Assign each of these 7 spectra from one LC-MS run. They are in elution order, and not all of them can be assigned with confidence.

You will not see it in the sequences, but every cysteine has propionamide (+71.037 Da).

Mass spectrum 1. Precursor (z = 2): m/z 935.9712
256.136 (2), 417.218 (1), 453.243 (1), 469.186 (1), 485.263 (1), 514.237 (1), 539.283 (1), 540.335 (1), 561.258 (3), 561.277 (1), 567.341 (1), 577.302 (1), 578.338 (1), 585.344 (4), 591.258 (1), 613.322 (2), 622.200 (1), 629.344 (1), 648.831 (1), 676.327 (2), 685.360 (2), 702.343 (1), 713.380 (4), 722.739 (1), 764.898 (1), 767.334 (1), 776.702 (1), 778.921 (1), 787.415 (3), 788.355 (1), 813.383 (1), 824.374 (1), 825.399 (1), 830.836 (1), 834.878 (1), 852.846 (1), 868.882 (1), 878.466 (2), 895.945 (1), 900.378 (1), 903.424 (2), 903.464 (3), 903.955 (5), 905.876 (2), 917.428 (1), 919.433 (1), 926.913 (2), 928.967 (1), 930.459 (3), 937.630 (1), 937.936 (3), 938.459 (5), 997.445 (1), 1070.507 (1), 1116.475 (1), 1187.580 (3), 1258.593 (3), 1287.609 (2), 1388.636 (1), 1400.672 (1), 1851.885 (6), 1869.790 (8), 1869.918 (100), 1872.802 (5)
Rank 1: DINKLEEQNPDIVSEK
Match probability: 80%
Peak labels:
787.415: y7
1287.609: y11
1400.672: y12
764.898: y13(2+)
878.466: y15(2+)
713.380: b6
453.243: b4-H2O
825.399: b7-NH3

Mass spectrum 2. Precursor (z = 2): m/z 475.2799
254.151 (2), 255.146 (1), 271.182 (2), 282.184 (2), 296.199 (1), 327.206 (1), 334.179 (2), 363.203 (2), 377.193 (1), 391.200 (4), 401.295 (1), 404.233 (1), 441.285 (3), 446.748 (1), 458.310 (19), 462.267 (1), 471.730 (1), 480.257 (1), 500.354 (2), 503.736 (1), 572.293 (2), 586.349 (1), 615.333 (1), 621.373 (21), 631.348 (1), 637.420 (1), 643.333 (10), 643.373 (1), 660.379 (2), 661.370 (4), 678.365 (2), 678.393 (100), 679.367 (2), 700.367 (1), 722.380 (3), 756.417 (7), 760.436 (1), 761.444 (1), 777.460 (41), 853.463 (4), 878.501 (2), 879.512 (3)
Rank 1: unknown

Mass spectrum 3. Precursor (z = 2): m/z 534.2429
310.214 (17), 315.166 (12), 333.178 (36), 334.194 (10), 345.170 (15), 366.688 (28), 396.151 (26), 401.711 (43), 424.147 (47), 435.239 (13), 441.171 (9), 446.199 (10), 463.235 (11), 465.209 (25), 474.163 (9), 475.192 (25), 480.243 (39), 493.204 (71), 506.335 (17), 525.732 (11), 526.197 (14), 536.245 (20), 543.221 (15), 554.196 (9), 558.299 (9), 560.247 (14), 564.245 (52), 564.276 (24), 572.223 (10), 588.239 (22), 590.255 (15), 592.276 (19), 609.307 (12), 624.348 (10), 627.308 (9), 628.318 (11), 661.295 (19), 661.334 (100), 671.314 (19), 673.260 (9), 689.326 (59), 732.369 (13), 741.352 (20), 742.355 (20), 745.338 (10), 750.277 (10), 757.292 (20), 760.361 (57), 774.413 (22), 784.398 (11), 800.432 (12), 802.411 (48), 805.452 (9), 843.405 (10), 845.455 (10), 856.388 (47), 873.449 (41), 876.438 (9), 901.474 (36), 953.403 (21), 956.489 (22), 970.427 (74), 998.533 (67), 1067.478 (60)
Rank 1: no reliable match

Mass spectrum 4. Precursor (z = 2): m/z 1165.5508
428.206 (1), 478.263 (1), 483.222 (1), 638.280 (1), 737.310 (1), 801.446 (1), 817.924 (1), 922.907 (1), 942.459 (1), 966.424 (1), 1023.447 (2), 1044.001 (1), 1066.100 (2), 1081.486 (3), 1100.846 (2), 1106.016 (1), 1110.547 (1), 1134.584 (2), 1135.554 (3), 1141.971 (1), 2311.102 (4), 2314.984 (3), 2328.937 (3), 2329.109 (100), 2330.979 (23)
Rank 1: none found

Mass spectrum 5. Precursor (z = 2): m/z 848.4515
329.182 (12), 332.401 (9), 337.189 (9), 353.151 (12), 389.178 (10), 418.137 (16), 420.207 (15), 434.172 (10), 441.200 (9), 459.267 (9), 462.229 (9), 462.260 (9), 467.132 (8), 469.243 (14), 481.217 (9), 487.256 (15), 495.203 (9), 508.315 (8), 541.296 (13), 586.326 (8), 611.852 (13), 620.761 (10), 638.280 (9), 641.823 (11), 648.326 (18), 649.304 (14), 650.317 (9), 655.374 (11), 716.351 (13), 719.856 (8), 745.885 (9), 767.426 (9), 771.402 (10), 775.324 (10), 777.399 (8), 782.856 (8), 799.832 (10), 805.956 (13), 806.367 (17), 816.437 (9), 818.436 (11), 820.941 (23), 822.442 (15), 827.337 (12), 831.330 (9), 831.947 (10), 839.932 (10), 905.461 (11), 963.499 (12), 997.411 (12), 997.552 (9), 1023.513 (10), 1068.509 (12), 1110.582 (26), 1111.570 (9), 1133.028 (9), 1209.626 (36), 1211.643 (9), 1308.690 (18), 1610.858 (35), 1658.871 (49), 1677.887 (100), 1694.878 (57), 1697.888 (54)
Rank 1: QASTVVFSDTVVVSEK
Match probability: 80%
Peak labels:
462.260: y4
963.499: y9
1110.582: y10
1209.626: y11
1308.690: y12
487.256: b5
586.326: b6
469.243: b5-H2O
716.351: b7-NH3
839.932: precursor-NH3(2+)

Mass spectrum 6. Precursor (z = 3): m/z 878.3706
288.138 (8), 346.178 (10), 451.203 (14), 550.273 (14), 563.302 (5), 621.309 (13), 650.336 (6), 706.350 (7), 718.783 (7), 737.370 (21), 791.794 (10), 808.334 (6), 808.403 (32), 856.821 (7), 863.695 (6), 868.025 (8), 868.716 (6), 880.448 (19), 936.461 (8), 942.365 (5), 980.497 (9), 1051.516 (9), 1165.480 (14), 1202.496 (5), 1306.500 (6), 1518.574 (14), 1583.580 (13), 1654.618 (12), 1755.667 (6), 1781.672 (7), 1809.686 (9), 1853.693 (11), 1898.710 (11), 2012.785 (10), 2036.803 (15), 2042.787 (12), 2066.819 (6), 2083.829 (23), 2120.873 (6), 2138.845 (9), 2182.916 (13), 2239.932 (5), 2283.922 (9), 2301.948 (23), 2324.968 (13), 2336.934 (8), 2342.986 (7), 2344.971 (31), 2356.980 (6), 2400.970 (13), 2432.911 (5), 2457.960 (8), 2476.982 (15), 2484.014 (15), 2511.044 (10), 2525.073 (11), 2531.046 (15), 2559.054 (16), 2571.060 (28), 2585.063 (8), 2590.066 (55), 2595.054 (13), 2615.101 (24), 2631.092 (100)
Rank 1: no reliable match

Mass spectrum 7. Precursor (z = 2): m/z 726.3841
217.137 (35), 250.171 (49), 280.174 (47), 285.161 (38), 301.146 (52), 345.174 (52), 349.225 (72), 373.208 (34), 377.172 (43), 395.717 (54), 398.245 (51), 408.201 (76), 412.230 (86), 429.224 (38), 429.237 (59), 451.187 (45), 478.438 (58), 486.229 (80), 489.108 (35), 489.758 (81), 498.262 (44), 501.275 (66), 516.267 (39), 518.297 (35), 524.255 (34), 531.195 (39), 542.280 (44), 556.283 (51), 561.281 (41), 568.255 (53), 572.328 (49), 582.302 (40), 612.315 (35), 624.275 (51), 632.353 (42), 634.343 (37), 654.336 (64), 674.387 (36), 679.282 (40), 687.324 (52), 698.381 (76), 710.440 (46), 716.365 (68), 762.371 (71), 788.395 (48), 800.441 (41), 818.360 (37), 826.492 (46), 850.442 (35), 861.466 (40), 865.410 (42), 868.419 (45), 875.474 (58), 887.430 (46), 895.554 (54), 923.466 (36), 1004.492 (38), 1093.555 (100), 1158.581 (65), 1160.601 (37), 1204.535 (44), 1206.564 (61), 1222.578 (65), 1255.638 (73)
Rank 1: no reliable match

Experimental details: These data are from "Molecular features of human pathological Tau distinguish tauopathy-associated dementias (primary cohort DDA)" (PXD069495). Sampled organism(s): Homo sapiens. Sample conditions: material: cerebral cortex; clinical group: chronic traumatic encephalopathy; extract: sarkosyl-insoluble fraction. Digestion of the proteins employed trypsin. MS used: timsTOF Pro.